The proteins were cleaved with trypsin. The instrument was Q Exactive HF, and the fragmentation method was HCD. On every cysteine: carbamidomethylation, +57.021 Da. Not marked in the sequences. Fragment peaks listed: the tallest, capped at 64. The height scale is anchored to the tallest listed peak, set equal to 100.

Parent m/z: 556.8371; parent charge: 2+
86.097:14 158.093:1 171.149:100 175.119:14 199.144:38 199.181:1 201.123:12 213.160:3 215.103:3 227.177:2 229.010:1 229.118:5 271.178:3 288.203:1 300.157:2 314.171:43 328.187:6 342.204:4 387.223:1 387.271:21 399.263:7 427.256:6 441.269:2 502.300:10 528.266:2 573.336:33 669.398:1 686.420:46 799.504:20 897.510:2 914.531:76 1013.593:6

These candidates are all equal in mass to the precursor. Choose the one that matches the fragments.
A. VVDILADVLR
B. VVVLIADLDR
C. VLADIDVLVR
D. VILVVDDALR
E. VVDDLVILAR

The answer is A.

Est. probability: 0.99
Peak annotations:
- y1, 175.119
- y2, 288.203
- y3, 387.271
- y4, 502.300
- y5, 573.336
- y6, 686.420
- y7, 799.504
- y8, 914.531
- y9, 1013.593
- b2, 199.144
- b3, 314.171
- b4, 427.256
- y1-NH3, 158.093
- y2-NH3, 271.178
- y6-NH3, 669.398
- y8-NH3, 897.510
- a2, 171.149
- a4, 399.263
- int IL-CO, 199.181
- int DI-CO, 201.123
- int VL, 213.160
- int VD, 215.103
- int IL, 227.177
- int DI, 229.118
- int LAD, 300.157
- int VDI, 328.187
- int DIL, 342.204
- int VDIL, 441.269
- immonium L/I, 86.097